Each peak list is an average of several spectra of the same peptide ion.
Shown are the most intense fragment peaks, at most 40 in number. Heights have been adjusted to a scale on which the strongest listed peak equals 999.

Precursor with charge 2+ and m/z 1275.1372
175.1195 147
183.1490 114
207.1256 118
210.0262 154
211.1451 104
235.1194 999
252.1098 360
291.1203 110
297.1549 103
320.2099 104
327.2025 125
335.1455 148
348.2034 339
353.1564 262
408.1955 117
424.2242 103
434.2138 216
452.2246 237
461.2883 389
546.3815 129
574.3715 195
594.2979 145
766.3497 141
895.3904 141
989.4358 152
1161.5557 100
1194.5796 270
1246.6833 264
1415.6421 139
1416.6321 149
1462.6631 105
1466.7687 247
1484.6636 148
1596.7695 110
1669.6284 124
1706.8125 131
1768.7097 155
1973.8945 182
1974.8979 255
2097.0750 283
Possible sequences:
#1 HNTVPLSFADGYPYLLAN[Deamidated]EASLR | 0.60
Fragment ions: b2 252.1098, b3 353.1564, b4 452.2246, b4-H2O 434.2138, b3-H2O 335.1455, y1 175.1195, a4 424.2242

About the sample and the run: The analysed material came from Escherichia coli. Fragmentation mode: HCD.